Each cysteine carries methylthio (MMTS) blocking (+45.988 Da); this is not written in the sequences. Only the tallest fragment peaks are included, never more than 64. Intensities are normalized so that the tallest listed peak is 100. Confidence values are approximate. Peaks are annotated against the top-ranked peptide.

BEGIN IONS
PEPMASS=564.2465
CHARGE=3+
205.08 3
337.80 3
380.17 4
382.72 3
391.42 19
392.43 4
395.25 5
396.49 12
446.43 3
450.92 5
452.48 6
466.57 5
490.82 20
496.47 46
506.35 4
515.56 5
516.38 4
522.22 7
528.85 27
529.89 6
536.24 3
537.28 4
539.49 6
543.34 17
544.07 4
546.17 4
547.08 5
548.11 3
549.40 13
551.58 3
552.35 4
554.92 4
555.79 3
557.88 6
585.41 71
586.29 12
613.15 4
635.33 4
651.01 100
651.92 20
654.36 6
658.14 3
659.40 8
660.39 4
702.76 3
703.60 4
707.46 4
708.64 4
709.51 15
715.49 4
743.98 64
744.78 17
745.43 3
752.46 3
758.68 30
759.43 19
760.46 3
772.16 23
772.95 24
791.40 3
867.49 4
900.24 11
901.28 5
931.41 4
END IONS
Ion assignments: 651.01: y10++ | 585.41: y9++ | 743.98: y11++ | 496.47: y11+++ | 758.68: b12++ | 528.85: y8++ | 391.42: b3 | 396.49: b6++ | 900.24: y7 | 654.36: y5 | 539.49: y4 | 452.48: y3 | 450.92: y7++ | 901.28: y7 iso1 | 392.43: b3 iso1 | 635.33: b5 | 791.40: b6
Call: FGWMIRPCDSYNR
How sure: secure
Theoretical neutral mass: 1689.7214 Da
Intensity explained: 56%
Protein match: Synaptic plasticity regulator PANTS (BEMITA_LOCUS8903, A0A9P0AGC3)
Order not shown by the fragments: F1-G2, P7-C8, Y11-N12

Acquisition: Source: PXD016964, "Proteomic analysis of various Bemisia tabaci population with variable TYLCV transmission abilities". Sample origin: Bemisia tabaci. Sample conditions: material: whole adult insects; medium: cotton seedlings. Digestion of the proteins employed trypsin. Instrument for these spectra: LTQ Orbitrap Velos. Fragments were measured at unit resolution, so match them within 0.5 m/z.